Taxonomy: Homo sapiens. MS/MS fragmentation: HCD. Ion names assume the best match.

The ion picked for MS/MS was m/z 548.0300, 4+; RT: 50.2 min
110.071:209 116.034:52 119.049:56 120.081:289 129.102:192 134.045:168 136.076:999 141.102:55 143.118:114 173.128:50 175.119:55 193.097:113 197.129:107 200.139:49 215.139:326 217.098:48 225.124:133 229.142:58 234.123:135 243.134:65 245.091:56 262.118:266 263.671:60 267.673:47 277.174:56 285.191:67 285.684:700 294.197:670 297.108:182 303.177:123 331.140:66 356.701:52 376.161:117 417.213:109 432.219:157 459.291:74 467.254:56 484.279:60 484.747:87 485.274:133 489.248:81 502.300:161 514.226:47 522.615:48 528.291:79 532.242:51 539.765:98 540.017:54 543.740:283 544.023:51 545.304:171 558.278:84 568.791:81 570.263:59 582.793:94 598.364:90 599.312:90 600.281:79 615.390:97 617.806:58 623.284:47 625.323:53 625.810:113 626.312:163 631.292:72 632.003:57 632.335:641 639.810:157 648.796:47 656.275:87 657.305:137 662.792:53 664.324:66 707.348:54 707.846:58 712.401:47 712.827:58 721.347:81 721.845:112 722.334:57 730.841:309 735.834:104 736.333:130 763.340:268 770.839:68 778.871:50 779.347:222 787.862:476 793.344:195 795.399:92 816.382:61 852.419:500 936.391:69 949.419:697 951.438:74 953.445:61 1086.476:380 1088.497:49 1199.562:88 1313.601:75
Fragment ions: {"immonium H": 110.07, "y1-H2O": 116.03, "immonium F": 120.08, "b2 2+": 129.10, "y1": 134.05, "immonium Y": 136.08, "int NF-CO": 234.12, "int NF": 262.12, "y2": 297.11, "b7-NH3 2+": 356.70, "int NFN": 376.16, "b5-NH3": 485.27, "int LNFN": 489.25, "b5": 502.30, "b13 3+": 528.29, "y7 2+": 543.74, "y8 2+": 600.28, "y9-NH3 2+": 648.80, "y9 2+": 657.31, "b7-NH3": 712.40, "y10-NH3 2+": 722.33, "y10 2+": 730.84, "y5": 763.34, "y11-NH3 2+": 779.35, "y11 2+": 787.86, "y6": 949.42, "y7": 1086.48, "y8": 1199.56, "y9": 1313.60}
Top hit: KKSTGLNFNLHWRFYYD
Estimated probability: 99%
PTMs: none | Chemical formula: C104H145N27O26 | Monoisotopic mass: 2188.0854 Da | Precursor error: +2.5 ppm | Bond coverage: 12 of 16 | Stretches of unproven order: S3-G5, F14-Y15